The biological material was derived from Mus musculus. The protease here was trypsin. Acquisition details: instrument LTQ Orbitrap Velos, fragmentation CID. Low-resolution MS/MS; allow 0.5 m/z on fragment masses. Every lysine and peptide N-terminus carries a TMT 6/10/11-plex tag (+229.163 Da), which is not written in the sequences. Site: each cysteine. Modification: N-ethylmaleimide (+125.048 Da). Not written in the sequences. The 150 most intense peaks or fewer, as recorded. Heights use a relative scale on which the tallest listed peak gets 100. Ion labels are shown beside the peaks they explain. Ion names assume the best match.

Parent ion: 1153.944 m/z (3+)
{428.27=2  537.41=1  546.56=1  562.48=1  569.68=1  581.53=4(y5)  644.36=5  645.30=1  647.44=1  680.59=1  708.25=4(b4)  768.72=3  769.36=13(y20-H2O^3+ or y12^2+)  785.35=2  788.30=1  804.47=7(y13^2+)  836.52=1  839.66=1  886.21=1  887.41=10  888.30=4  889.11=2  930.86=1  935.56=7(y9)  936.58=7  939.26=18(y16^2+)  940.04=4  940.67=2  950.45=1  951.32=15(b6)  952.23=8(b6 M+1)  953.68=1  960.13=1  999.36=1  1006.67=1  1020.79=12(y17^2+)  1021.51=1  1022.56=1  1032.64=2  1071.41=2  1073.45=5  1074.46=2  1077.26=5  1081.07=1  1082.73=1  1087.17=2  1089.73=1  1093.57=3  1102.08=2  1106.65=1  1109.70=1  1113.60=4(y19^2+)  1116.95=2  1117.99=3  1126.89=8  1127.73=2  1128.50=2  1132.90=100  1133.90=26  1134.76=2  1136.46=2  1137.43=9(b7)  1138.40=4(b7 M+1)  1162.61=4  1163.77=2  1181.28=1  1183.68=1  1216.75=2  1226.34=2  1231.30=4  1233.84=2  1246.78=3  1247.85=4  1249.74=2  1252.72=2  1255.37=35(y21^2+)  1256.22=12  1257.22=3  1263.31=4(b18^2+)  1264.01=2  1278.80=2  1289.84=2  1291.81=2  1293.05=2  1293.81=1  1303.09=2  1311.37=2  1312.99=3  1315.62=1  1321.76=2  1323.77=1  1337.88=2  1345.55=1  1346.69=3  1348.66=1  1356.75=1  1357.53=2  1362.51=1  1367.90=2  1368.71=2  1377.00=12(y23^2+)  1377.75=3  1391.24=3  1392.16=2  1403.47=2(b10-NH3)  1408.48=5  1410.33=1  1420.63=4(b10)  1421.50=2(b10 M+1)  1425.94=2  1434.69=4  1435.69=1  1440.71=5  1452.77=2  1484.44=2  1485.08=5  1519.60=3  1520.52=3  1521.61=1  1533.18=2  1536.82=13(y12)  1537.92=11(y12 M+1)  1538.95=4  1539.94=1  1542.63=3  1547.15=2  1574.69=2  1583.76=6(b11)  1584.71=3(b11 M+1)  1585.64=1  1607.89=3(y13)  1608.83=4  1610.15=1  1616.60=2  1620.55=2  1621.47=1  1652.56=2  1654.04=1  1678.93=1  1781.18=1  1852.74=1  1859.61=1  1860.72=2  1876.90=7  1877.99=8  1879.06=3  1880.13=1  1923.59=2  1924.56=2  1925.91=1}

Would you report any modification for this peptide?
Yes. Present: oxidation on M1.

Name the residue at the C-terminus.
Residue: arginine (R).

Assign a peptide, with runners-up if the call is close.
M[Oxidation]DTDQDWPSVYPTAAPFKPSAVPLPVR
Certainty: near certain, 99%

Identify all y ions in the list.
y5, y9, y12, y13, y16, y17, y19, y21 and y23.

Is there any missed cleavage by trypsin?
Missed sites: 0.